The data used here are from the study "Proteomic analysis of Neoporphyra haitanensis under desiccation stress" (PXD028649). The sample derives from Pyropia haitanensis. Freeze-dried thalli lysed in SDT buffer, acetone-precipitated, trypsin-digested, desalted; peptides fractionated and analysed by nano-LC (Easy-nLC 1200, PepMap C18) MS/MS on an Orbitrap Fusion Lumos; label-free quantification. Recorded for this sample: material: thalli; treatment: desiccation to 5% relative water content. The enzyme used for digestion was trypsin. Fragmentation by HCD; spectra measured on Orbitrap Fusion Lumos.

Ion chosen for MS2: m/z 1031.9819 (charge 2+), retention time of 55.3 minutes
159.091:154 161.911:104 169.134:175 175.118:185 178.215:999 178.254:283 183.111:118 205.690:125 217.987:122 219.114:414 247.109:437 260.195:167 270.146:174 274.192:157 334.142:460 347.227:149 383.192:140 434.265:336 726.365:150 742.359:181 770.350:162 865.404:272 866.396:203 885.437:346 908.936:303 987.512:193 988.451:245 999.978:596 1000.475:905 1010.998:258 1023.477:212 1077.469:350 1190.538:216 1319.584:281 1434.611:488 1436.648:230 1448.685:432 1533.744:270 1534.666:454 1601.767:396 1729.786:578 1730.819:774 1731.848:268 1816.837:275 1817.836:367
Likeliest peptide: M[+15.9949]VSPVVDEIAEEYESSIK, carrying a sodium ion in place of a proton (+21.982 Da) at an undetermined site
Match confidence: 90%
Precursor neutral mass: 2061.949 Da
Identified fragments: 183.111 b2-64; 219.114 a2; 247.109 b2; 260.195 y2; 334.142 b3; 347.227 y3; 434.265 y4; 726.365 y6; 865.404 y15^2; 908.936 y16^2; 999.978 parent-64^2; 1000.475 parent-64^2+i; 1023.477 parent-17^2; 1077.469 y9; 1190.538 y10; 1319.584 y11; 1434.611 y12; 1436.648 b13-64; 1729.786 y15; 1816.837 y16; 1817.836 y16+i